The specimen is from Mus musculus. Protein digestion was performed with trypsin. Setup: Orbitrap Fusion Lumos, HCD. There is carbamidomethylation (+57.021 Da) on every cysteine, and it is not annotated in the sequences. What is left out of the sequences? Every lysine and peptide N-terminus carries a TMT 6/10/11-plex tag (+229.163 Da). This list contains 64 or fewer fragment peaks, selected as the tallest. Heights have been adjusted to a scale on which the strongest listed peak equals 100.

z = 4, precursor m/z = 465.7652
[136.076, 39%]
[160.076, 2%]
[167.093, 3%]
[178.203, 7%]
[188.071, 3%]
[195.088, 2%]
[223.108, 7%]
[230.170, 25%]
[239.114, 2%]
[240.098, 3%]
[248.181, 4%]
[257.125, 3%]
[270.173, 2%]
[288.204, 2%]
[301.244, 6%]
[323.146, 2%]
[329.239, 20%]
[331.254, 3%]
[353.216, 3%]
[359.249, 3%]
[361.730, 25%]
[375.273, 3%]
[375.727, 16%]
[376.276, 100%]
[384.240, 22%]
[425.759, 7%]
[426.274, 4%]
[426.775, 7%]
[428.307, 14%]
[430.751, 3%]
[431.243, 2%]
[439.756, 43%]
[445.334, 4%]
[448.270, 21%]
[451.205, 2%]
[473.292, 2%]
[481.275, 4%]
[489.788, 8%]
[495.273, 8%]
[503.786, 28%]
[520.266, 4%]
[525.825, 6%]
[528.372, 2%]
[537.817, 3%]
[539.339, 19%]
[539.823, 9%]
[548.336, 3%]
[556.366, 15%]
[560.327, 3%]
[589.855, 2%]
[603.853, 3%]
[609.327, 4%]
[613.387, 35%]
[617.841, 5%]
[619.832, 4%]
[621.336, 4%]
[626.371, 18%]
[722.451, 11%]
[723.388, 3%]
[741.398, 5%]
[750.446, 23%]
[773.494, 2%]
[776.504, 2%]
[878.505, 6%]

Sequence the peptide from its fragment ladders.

For the precursor at m/z 465.7652 in charge state 4+, the neutral mass is 1859.032 Da.

y series (read from the C-terminus; start 19.018, water plus a proton):
y1 376.276: +357.258 = K(+229.16)
y2 539.339: +163.063 = Y
y3 626.371: +87.032 = S
y4 741.398: +115.027 = D
From the last y ion to the intact peptide (MH+): 1118.64 = a stretch that the mass alone does not identify

Beginning at a proton (1.007), read the b ions from the N-terminus:
b1 329.239: +328.232 = V with the terminal +229.16
b2 428.307: +99.068 = V
b3 556.366: +128.059 = Q
b4 613.387: +57.021 = G
b5 750.446: +137.059 = H
b6 878.505: +128.059 = Q

Joining the ladders at b 878.505 and y 741.398: 241.14 = maybe L/I + Q; order not shown

From these steps alone: VVQGHQ[gap 241.14]DSYK.

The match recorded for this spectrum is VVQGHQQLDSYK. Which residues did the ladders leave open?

241.14 Da is QL, whose residues add up to 241.143.
The whole peptide comes to 1859.031 Da, against 1859.032 measured.

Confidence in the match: 0.99
Interpreted peaks:
136.08,imm Y
167.09,int(GH-CO)
195.09,int(GH)
230.17,whole tag
257.13,int(QQ)
270.17,y2++
301.24,a1
323.15,int(QGH)
329.24,b1
359.25,y1-NH3
375.73,b5++
376.28,y1
428.31,b2
430.75,b6-H2O++
431.24,b6-NH3++
439.76,b6++
451.21,int(QGHQ)
495.27,b7-NH3++
503.79,b7++
528.37,a3
539.34,y2
556.37,b3
560.33,b8++
609.33,b9-NH3++
613.39,b4
617.84,b9++
626.37,y3
722.45,a5
723.39,y4-H2O
741.40,y4
750.45,b5
878.51,b6